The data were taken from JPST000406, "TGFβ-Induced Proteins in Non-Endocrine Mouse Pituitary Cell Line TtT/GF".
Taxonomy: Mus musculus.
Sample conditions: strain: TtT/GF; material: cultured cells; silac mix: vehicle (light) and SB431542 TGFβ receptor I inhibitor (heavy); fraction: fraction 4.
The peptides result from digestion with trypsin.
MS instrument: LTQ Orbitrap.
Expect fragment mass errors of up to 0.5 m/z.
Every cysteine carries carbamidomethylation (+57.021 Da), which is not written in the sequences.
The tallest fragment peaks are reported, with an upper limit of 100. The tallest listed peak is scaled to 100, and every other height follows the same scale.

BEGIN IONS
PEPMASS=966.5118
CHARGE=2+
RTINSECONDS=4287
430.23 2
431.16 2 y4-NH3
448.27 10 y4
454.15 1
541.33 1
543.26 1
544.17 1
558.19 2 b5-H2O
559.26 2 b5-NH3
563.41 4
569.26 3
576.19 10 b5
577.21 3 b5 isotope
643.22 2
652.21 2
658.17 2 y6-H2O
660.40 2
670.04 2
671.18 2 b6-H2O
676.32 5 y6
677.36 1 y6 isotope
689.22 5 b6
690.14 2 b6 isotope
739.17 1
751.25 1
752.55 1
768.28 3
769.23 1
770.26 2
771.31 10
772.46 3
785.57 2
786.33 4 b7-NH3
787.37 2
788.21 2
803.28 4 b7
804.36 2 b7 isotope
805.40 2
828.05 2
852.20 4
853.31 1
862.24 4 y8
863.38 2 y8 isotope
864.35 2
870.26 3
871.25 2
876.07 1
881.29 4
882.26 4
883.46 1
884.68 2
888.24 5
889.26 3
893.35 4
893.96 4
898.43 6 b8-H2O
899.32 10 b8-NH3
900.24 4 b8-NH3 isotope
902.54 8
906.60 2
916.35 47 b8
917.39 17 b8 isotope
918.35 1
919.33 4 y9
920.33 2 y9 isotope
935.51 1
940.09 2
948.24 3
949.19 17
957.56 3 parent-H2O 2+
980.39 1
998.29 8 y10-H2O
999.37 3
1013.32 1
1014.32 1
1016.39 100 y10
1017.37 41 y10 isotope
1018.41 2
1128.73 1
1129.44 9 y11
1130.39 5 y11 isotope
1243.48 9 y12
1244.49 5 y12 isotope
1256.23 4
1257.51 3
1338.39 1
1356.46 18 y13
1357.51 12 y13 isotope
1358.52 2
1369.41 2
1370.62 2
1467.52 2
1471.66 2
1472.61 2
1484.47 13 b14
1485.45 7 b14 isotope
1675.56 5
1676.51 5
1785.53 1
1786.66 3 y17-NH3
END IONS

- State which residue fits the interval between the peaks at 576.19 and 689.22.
  For a gap of 113.03, the match is leucine or isoleucine (L/I), with residue mass 113.08.

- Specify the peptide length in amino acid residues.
  18 residues.

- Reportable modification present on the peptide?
  No, nothing to report.

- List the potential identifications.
  KQGFDLNIPGGEIDTSLK (high, 99%)

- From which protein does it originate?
  AHNAK nucleoprotein (Ahnak, E9Q616), residues 4819 to 4836.

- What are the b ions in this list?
  b5, b6, b7, b8 and b14.